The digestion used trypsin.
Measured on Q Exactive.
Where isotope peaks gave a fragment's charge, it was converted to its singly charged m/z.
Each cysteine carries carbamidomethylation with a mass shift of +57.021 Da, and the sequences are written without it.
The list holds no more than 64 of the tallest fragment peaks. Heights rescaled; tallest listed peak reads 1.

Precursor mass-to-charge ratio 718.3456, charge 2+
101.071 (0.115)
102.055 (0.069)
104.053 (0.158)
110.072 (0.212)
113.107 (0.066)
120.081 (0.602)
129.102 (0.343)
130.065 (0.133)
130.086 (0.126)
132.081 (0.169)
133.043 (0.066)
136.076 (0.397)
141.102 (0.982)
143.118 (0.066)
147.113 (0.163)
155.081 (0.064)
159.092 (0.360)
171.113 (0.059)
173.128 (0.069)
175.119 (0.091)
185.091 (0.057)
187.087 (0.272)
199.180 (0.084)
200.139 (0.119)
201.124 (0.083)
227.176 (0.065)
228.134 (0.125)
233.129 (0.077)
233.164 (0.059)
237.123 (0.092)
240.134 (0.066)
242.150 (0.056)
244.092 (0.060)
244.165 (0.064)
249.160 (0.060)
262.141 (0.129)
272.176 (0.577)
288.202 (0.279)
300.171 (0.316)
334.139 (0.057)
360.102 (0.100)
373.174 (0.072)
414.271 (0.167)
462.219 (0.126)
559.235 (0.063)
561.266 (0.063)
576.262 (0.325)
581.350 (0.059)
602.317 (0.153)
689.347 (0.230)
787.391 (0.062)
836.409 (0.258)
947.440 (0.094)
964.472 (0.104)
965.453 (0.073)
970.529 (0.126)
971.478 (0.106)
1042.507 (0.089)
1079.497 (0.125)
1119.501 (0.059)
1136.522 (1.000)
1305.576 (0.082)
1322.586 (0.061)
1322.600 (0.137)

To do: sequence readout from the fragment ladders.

From precursor m/z 718.3456 and charge 2+, the neutral mass comes to 1434.677 Da.

The y series is read from the C-terminus and starts from water plus a proton (19.018):
y1 147.113: +128.095 = K
y2 262.141: +115.028 = D
y4 462.219: +200.078 = maybe A + E; order not shown
y5 576.262: +114.043 = N
y6 689.347: +113.085 = L/I
y7 836.409: +147.062 = F
y8 964.472: +128.063 = Q
y9 1079.497: +115.025 = D
y10 1136.522: +57.025 = G
y11 1322.600: +186.078 = W
From the final y ion to the whole peptide (MH+): 113.08 = L/I

Sequence with mass gaps: LWGDQFLN{200.078}DK. L stands for leucine or isoleucine, which have the same mass.

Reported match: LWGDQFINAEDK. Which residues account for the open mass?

The gap of 200.078 is AE, calculated 200.080.
The whole peptide comes to 1434.678 Da, against 1434.677 measured.

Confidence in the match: very high, 99%
Assigned peaks: 1136.522 (y10), 120.081 (F immonium), 272.176 (a2), 159.092 (W immonium), 129.102 (y1-18), 576.262 (y5), 300.171 (b2), 836.409 (y7), 689.347 (y6), 147.113 (y1), 1322.600 (y11), 262.141 (y2), 130.086 (y1-17), 462.219 (y4), 228.134 (int IN), 1079.497 (y9), 200.139 (int IN-28), 101.071 (Q immonium), 964.472 (y8), 947.440 (y8-17), 1305.576 (y11-17), 373.174 (y3-18), 102.055 (E immonium), 559.235 (y5-17), 244.092 (int DQ), 1119.501 (y10-17)